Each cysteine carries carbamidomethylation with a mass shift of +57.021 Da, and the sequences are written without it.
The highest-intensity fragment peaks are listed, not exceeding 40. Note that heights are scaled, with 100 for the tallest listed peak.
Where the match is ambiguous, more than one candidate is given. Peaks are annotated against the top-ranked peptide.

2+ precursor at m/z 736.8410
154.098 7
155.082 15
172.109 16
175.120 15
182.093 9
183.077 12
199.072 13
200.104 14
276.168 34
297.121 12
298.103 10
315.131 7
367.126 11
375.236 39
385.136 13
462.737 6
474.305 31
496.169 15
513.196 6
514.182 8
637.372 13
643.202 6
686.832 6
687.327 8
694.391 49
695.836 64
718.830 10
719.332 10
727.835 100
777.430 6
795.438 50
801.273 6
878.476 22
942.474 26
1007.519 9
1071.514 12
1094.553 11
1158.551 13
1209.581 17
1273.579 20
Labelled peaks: 175.120 (y1) | 276.168 (y2) | 375.236 (y3) | 474.305 (y4) | 637.372 (y5) | 694.391 (y6) | 795.438 (y7) | 942.474 (y8) | 1071.514 (y9) | 1158.551 (y10) | 1273.579 (y11) | 200.104 (b2) | 315.131 (b3) | 777.430 (y7-H2O) | 878.476 (y8-CH4SO) | 462.737 (y8-H2O²⁺) | 1007.519 (y9-CH4SO) | 1094.553 (y10-CH4SO) | 1209.581 (y11-CH4SO) | 182.093 (b2-H2O) | 183.077 (b2-NH3) | 297.121 (b3-H2O) | 298.103 (b3-NH3) | 385.136 (b4-NH3) | 513.196 (b5-H2O) | 514.182 (b5-NH3) | 172.109 (a2) | 727.835 (prec-H2O²⁺)
Best candidate: QADSEM[Oxidation]TGYVVTR
Estimated confidence: very high
Next best: none
Modified residues: oxidation on M6
Molecular formula: C60H97N17O24S
Mass error: +4.2 ppm
Protein: Mitogen-activated protein kinase 12 (MAPK12, P53778)
Location: 177-189
Organism: Homo sapiens
Observed mass: 1471.667 Da

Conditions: The analysed material came from Homo sapiens. The enzyme used for digestion was trypsin. Which fragmentation method? HCD.